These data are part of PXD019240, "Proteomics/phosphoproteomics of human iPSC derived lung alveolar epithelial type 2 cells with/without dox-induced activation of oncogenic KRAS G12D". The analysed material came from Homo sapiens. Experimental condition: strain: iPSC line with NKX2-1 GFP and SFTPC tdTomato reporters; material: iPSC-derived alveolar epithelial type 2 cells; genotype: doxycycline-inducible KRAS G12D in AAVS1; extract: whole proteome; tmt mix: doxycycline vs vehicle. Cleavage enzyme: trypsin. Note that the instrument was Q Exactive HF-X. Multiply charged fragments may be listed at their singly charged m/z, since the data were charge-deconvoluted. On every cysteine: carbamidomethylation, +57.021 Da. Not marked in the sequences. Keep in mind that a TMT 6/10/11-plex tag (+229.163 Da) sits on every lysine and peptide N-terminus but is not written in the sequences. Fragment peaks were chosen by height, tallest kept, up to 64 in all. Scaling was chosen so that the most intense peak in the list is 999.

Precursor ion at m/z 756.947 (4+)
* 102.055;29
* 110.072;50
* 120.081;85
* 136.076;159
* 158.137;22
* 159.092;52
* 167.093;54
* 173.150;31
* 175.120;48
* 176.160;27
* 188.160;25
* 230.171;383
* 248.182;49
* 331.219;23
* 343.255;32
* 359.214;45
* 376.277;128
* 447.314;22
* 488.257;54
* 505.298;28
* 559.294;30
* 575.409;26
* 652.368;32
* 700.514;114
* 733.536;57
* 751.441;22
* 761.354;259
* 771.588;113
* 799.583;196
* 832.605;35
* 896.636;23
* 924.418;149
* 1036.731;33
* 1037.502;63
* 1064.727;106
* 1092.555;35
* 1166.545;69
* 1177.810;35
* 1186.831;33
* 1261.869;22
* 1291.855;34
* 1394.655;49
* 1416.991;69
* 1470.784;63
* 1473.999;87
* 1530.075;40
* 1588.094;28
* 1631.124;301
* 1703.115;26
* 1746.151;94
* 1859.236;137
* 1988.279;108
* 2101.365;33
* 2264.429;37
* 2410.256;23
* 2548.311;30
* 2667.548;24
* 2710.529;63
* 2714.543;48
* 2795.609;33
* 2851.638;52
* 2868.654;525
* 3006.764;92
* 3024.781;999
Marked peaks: 376.277 -> y1, 733.536 -> y2, 832.605 -> y3, 1416.991 -> y6, 1530.075 -> y7, 1631.124 -> y8, 1746.151 -> y9, 1859.236 -> y10, 1988.279 -> y11, 2101.365 -> y12, 2264.429 -> y13, 359.214 -> b1, 488.257 -> b2, 559.294 -> b3, 761.354 -> b5, 924.418 -> b6, 1037.502 -> b7, 1166.545 -> b8, 1394.655 -> b10, 331.219 -> a1, 3024.781 -> parent, 102.055 -> imm. E, 136.076 -> imm. Y, 230.171 -> tag ion
Matches: {"EEASDYLELDTIKNLVKK": "99%"}
Elemental formula: C125[13C]16H234N26[15N]4O41 | Matched intensity: 58% | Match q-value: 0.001 | Measured neutral mass: 3023.759 Da